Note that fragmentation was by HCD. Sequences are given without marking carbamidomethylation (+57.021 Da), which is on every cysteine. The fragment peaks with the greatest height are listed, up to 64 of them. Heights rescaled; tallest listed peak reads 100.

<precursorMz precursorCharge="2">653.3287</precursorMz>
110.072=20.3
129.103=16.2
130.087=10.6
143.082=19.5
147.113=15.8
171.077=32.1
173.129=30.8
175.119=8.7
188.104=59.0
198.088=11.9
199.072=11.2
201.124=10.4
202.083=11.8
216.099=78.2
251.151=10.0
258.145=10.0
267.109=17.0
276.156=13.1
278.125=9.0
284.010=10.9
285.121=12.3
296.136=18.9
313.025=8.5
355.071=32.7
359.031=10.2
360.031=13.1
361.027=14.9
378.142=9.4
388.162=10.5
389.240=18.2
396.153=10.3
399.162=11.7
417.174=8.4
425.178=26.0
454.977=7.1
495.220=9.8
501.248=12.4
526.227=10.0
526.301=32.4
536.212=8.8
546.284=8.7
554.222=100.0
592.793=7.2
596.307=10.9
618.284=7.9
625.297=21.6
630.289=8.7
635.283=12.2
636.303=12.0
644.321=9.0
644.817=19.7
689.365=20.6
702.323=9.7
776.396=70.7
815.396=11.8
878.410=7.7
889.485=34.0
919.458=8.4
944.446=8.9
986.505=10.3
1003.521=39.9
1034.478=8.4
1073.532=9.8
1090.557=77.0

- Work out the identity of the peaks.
  147.113 = y1 +K; 276.156 = y2 +E; 389.240 = y3 +L; 526.301 = y4 +H; 689.365 = y5 +Y; 776.396 = y6 +S; 889.485 = y7 +L; 1003.521 = y8 +N; 1090.557 = y9 +S; 596.307 = y10++ +T; 216.099 = b2 +NT; 417.174 = b4 +SN; 129.103 = y1-H2O; 130.087 = y1-NH3; 258.145 = y2-H2O; 986.505 = y8-NH3; 1073.532 = y9-NH3; 198.088 = b2-H2O; 199.072 = b2-NH3; 285.121 = b3-H2O; 399.162 = b4-H2O; 188.104 = a2; 644.321 = precursor-H2O++; 644.817 = precursor-NH3++; 173.129 = int(LS-CO); 201.124 = int(LS); 202.083 = int(SN); 251.151 = int(HL); 388.162 = int(SYH); 501.248 = int(LSYH); 110.072 = immonium H

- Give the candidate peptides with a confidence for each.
  NTSNLSYHLEK [99%]

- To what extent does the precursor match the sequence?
  The error is +5.2 ppm, given a calculated m/z of 653.3253.